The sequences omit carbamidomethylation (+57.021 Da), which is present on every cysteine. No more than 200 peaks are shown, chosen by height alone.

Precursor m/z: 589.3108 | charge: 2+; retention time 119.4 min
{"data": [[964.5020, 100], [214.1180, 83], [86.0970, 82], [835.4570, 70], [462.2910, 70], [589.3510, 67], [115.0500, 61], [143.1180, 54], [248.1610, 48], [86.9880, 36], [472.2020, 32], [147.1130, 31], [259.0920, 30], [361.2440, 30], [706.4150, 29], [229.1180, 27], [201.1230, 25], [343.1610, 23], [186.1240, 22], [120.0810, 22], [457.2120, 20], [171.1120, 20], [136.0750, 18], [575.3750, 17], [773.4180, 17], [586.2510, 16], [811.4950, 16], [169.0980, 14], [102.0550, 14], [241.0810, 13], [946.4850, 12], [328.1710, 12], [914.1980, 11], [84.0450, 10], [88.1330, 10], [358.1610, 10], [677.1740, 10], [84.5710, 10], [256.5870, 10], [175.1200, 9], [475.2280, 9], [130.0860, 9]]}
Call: [+43.0058]-AVEEMITITK (prob. 0.85)
Modifications: carbamylation on the N-terminus
Molecular formula: C50H88N12O18S
Explained intensity: 69%
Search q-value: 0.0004
Protein: Neurofilament medium polypeptide (Nefm, P12839)
Residues: 673-682
Taxon: Rattus norvegicus
Assignments: 964.5020 = y8 | 214.1180 = b2 | 86.0970 = immonium L/I | 835.4570 = y7 | 462.2910 = y4 | 115.0500 = b1 | 248.1610 = y2 | 472.2020 = b4 | 147.1130 = y1 | 259.0920 = int(EE) | 361.2440 = y3 | 706.4150 = y6 | 229.1180 = int(VE) | 201.1230 = int(VE-28) | 343.1610 = b3 | 186.1240 = a2 | 575.3750 = y5 | 102.0550 = immonium E | 241.0810 = int(EE-18) | 946.4850 = y8-18 | 84.0450 = immonium E-18 | 358.1610 = int(VEE) | 130.0860 = y1-17

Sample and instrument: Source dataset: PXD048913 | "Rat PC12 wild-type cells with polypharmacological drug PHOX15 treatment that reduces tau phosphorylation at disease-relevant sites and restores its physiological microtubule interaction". The sample material stems from Rattus norvegicus. Enzyme: trypsin. Instrument used: Q Exactive.